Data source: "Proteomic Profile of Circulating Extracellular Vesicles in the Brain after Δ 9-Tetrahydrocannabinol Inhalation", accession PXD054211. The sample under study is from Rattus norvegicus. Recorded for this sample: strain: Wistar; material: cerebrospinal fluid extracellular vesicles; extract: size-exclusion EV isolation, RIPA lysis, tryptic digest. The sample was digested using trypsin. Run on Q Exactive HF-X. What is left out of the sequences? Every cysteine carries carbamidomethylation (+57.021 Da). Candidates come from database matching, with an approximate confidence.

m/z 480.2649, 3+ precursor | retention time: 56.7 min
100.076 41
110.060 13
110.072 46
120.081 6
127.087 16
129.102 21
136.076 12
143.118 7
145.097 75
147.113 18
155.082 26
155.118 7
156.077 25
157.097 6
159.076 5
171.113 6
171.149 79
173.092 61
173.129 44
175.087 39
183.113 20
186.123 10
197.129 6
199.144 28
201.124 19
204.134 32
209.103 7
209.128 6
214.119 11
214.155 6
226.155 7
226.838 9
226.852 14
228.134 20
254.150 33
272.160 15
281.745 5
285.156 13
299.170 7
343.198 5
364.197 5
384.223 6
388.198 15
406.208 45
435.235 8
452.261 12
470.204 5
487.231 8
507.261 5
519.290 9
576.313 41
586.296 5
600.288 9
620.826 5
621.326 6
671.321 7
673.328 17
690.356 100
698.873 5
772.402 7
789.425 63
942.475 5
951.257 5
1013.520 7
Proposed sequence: VVAGVASALAH[Oxidation]KYH
Reliability: 0.35
Peak identities:
a2: 171.15
imm. H: 110.07
b2: 199.14
y1: 156.08
imm. Y: 136.08
y4: 600.29
y9: 1013.52
y5: 671.32
y12++ iso1: 621.33
y12++: 620.83
y9++: 507.26
y8: 942.48